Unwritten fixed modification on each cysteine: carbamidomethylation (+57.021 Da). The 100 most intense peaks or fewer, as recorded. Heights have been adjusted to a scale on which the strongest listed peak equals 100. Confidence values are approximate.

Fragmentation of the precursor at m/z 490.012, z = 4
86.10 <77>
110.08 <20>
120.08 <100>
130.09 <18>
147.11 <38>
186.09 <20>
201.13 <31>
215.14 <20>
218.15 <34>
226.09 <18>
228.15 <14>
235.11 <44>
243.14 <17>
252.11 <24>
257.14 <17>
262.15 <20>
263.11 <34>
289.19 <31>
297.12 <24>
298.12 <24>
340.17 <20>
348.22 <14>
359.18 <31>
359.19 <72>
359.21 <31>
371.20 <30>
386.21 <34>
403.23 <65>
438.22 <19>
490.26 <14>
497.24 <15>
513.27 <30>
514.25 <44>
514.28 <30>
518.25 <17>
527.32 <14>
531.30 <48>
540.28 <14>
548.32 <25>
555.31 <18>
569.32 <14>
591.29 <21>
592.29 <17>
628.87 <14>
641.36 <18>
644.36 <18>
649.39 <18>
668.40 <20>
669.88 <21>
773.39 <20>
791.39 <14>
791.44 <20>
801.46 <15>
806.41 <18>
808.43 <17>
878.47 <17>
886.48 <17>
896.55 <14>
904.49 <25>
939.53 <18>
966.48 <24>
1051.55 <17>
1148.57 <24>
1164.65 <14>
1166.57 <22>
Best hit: FDLNEPLHLSFLQNAAK (confident)
Mods: none
Formula: C90H137N23O26
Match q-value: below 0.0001
Neutral mass: 1956.019 Da
Residues the ladder does not order: F1-D2, L3-E5, P6-H8, L12-Q13
Explained peaks: y(1) = 147.11 | y(2) = 218.15 | y(3) = 289.19 | y(4) = 403.23 | y(6) = 644.36 | y(7) = 791.44 | y(8) = 878.47 | y(12)++ = 669.88 | b(2) = 263.11 | b(8) = 966.48 | b(9)++ = 540.28 | b(10) = 1166.57 | y(2)-NH3 = 201.13 | y(4)-NH3 = 386.21 | b(10)-H2O = 1148.57 | a(2) = 235.11 | internal PLHLS = 548.32 | immonium L/I = 86.10 | immonium F = 120.08

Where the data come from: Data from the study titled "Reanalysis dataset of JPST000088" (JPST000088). The sample analysed here came from Homo sapiens. Proteolysis was carried out with trypsin. The measurements were made on TripleTOF 5600.